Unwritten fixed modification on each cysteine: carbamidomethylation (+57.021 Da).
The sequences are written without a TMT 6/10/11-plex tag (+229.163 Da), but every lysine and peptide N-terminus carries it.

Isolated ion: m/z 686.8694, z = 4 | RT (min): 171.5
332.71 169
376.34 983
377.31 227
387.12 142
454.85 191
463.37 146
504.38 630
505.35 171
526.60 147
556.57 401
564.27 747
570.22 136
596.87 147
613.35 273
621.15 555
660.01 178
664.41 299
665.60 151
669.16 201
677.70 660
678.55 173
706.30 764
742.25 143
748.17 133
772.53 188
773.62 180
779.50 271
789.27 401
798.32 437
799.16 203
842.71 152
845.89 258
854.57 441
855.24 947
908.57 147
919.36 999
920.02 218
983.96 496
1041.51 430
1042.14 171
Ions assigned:
mz,ion
376.34,y1 +K
504.38,y2 +Q
664.41,y3 +C
332.71,y3 2+
779.50,y4 +D
908.57,y5 +E
454.85,y5 2+
621.15,b9 2+
677.70,b10 2+ +L
706.30,b11 2+ +G
798.32,b13 2+ +PS
854.57,b14 2+ +I
919.36,b15 2+ +E
983.96,b16 2+ +E
1041.51,b17 2+ +D
556.57,b8 2+ or b3
377.31,y1 M+1
505.35,y2 M+1
665.60,y3 M+1
Candidates:
- LGRDDVLLELGPSIEEDCQK (prob. 99%)
Formula: C112[13C]8H200N28[15N]2O40S
Calculated monoisotopic mass: 2743.4468 Da
Error: +0.6 ppm
Taxon: Homo sapiens

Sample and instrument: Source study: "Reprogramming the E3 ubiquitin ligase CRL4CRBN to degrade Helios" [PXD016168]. The sample originates from Homo sapiens. Recorded for this sample: run type: fraction series; strain: Jurkat; material: cells; health: T-cell acute lymphoblastic leukemia cell line; time: 4 hours; tmt channels: vehicle (DMSO) x3, ALV1 1 µM, ALV2 1 µM; fraction: 19. Enzymatic digestion was performed using trypsin. Fragmentation: CID; instrument: Orbitrap Fusion Lumos. Expect fragment mass errors of up to 0.5 m/z.